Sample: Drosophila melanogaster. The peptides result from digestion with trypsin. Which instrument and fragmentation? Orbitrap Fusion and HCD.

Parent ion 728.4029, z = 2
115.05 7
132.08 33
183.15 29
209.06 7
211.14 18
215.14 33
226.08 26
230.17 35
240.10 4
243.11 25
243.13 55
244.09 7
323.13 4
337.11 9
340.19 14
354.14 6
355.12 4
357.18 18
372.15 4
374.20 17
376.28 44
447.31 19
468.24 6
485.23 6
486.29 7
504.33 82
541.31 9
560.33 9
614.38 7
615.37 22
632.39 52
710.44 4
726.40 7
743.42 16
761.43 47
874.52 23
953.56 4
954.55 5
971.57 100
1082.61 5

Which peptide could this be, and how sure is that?
* LENQPLEQGAK[+229.1629] [high]

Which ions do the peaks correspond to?
- internal PL-CO, 183.15
- internal PL, 211.14
- a2+, 215.14
- internal EN-H2O, 226.08
- cleaved tag, 230.17
- internal NQ, 243.11
- b2+, 243.13
- internal EN, 244.09
- internal PLE, 340.19
- internal ENQ-H2O, 354.14
- b3+, 357.18
- internal ENQ, 372.15
- y1+, 376.28
- y2+, 447.31
- internal QPLE, 468.24
- b4+, 485.23
- y7++, 486.29
- y3+, 504.33
- y8-H2O++, 541.31
- y4-H2O+, 614.38
- y4-NH3+, 615.37
- y4+, 632.39
- y5-H2O+, 743.42
- y5+, 761.43
- y6+, 874.52
- y7-H2O+, 953.56
- y7-NH3+, 954.55
- y7+, 971.57
- y8-NH3+, 1082.61